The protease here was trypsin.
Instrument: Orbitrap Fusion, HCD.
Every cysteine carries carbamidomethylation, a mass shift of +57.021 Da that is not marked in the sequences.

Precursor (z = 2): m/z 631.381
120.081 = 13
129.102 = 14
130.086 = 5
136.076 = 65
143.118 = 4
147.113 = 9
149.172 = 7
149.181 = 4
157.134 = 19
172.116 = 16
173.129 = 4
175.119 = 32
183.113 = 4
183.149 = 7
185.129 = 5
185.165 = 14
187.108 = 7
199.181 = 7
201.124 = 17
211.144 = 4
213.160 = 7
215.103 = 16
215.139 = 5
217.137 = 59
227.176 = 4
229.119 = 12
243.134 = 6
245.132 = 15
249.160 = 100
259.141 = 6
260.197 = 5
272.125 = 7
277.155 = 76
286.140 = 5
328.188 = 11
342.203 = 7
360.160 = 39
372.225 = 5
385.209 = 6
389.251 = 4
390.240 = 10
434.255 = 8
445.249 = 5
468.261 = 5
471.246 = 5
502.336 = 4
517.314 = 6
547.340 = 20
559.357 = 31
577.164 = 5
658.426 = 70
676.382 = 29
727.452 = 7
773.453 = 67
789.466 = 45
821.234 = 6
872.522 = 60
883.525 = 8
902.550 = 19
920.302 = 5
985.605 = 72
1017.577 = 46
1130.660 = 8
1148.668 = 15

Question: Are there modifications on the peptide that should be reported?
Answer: No, none.

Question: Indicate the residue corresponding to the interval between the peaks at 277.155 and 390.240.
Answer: Taking the difference yields 113.085, in agreement with leucine or isoleucine (L/I), residue mass 113.084.

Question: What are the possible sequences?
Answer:
* IYLVDVGLLTR 0.99

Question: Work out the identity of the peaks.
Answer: 175.119 (y1) | 389.251 (y3) | 502.336 (y4) | 559.357 (y5) | 658.426 (y6) | 773.453 (y7) | 872.522 (y8) | 985.605 (y9) | 1148.668 (y10) | 277.155 (b2) | 390.240 (b3) | 1130.660 (y10-18) | 372.225 (b3-18) | 249.160 (a2) | 185.165 (int(LV-28)) | 187.108 (int(VD-28)) | 199.181 (int(LL-28)) | 213.160 (int(LV)) | 215.103 (int(VD)) | 215.139 (int(LT)) | 227.176 (int(LL)) | 272.125 (int(DVG)) | 328.188 (int(LVD)) | 385.209 (int(DVGL)) | 136.076 (imm Y)
Probable co-eluting peptide: MLDILEIMKR/2 at m/z 631.35, with 245.132 (b2) | 360.160 (b3) | 434.255 (y3) | 547.340 (y4) | 676.382 (y5) | 789.466 (y6) | 902.550 (y7) | 1017.577 (y8)